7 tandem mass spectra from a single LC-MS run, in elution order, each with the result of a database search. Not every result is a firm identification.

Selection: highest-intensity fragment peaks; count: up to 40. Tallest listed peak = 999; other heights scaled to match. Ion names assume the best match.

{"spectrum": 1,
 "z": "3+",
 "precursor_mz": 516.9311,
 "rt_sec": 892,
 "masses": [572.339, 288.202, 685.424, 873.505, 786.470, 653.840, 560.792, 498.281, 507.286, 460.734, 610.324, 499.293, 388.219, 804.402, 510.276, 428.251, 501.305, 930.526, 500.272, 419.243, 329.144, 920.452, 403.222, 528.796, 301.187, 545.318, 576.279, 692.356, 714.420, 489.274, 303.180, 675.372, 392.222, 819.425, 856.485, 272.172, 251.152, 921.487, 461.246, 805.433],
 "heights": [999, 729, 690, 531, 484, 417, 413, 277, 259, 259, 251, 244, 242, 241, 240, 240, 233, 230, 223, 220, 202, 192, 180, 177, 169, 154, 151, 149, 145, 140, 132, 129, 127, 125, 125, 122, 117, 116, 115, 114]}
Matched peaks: 403.222 = y7++, 460.734 = y8++, 510.276 = y9++, 528.796 = y10-CH4SO++, 545.318 = y5, 560.792 = y10++, 610.324 = y11++, 653.840 = y12++, 692.356 = y6, 805.433 = y7, 920.452 = y8
Ranking:
1) NQSVTVDIM(+15.99)QGGRK 99%
Apparently also in the isolation window: TGSTLALSGPK [z=2] - 301.187 = y3, 388.219 = y4, 501.305 = y5, 572.339 = y6, 685.424 = y7, 786.470 = y8, 873.505 = y9, 930.526 = y10

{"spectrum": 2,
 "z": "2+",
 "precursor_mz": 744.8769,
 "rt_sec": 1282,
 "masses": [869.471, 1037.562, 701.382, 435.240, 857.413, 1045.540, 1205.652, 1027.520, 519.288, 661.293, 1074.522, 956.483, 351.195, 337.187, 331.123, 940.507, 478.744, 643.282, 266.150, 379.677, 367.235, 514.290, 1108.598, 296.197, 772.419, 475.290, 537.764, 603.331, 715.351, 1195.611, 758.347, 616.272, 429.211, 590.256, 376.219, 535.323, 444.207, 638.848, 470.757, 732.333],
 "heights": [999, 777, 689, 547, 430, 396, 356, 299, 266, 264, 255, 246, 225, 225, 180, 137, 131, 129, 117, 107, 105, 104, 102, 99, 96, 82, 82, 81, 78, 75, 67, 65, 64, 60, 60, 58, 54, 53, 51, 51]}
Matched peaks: 331.123 = b3, 444.207 = b4, 1027.520 = y9-H2O, 1045.540 = y9
Ranking:
1) SDQLPLTDEELTK 60%

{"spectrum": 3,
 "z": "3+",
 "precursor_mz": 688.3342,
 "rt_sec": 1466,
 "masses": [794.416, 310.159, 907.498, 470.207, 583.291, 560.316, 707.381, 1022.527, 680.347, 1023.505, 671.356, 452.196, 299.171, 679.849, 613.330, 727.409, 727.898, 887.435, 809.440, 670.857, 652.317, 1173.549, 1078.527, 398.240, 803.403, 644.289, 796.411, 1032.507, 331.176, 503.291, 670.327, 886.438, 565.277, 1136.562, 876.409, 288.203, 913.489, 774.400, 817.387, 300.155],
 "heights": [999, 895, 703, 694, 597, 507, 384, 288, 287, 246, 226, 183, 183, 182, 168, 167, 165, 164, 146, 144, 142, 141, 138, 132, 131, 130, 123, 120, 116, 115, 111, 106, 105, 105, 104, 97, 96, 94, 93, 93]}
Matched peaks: 644.289 = y5-NH3, 774.400 = y6
Ranking:
1) INVSYSLNGPEDIHDSFR 60%

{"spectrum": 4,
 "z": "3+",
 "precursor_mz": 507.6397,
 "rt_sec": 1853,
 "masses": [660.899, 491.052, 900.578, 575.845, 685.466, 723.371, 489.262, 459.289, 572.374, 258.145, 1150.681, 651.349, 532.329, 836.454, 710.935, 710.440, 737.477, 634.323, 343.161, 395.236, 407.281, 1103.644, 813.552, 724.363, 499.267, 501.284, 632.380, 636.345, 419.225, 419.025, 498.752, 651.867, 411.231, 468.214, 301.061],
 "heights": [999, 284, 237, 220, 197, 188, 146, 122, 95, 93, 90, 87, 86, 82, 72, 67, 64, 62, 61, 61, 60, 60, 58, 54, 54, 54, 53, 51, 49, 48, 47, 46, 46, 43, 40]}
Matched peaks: 258.145 = b3, 407.281 = y8++, 459.289 = y5, 532.329 = y10++, 572.374 = y6, 575.845 = y11++, 632.380 = y12++, 660.899 = y13++, 685.466 = y7, 710.440 = y14++, 710.935 = y14++ iso1, 813.552 = y8, 836.454 = b8, 900.578 = y9, 1150.681 = y11
Ranking:
1) TVGLSYSKLIAGLAK 99%

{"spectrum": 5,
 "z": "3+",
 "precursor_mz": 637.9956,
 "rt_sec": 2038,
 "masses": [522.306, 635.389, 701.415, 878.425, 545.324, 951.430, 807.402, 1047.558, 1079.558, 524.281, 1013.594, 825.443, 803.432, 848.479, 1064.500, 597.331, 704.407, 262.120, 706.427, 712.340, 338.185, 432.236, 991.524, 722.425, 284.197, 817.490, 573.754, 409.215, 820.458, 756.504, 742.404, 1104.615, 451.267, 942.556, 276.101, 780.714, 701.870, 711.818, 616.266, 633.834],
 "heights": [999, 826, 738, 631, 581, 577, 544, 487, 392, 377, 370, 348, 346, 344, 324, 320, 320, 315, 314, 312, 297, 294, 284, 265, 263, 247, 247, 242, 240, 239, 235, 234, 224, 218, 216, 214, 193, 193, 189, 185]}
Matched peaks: 284.197 = int VLA, 432.236 = y3, 545.324 = y4, 701.415 = y6, 848.479 = y7, 951.430 = b9, 1064.500 = b10
Ranking:
1) LAEANHDAELFGVLAWR 90%

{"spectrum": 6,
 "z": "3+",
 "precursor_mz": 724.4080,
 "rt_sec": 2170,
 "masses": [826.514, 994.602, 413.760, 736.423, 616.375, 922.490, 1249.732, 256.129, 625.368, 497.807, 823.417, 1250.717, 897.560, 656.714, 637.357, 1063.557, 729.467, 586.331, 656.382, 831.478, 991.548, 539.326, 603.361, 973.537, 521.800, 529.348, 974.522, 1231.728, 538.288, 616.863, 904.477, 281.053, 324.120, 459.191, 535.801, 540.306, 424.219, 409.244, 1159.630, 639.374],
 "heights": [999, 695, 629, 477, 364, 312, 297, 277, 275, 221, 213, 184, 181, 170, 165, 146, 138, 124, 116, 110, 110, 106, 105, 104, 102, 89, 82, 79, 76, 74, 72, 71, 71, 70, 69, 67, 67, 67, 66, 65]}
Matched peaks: 256.129 = a3, 409.244 = int PPLT, 413.760 = y8++, 424.219 = int PGTPA, 497.807 = y10++, 529.348 = y5, 538.288 = int PPLTE, 539.326 = y11-H2O++, 540.306 = int PLTEV, 616.375 = y6, 616.863 = y13-NH3++, 625.368 = y13++, 637.357 = int PPLTEV, 639.374 = int PLTEVV, 729.467 = y7, 823.417 = b8, 826.514 = y8, 897.560 = y9, 904.477 = b9-H2O, 922.490 = b9, 994.602 = y10, 1231.728 = y13-H2O, 1249.732 = y13
Ranking:
1) DAPPLTEVVPGTPAPLSALVAR 90%

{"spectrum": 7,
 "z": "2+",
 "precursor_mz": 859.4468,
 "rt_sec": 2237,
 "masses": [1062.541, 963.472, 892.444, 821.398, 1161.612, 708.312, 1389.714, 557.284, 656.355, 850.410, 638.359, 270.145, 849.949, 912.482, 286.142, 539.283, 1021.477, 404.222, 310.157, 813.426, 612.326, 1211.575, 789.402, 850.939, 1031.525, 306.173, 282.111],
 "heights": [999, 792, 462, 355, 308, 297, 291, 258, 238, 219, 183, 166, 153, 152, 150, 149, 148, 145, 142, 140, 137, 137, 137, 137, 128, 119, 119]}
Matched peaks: 286.142 = int AVD, 539.283 = b6-H2O, 557.284 = b6, 638.359 = b7-H2O, 656.355 = b7, 708.312 = y6, 821.398 = y7, 850.939 = precursor-NH3++, 892.444 = y8, 963.472 = y9, 1062.541 = y10, 1161.612 = y11, 1389.714 = y13
Ranking:
1) SAAVDLVVAAISEESTR 90%

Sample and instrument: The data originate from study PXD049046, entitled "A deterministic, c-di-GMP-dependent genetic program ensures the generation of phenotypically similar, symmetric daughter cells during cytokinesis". organism=Myxococcus xanthus. The study asks how the diguanylate cyclase DmxA is recruited to the cell division site in Myxococcus xanthus and how its cytokinesis-timed c-di-GMP burst yields phenotypically similar daughter cells. Proximity labelling with miniTurbo-tagged baits (DmxA, FtsK) versus an sfGFP-miniTurbo control was used in cephalexin-treated cells to find divisome partners. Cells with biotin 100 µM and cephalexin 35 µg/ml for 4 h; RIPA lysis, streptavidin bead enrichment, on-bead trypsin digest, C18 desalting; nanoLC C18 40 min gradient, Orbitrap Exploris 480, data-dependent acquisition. Recorded for this sample: material: cells; treatment: biotin 100 µM and cephalexin 35 µg/ml; time: 4 h; medium: 1% CTT liquid medium; extract: streptavidin enrichment of biotinylated proteins, on-bead tryptic digest. Protein digestion was performed with trypsin. The instrument was Orbitrap Exploris 480, and the fragmentation method was HCD.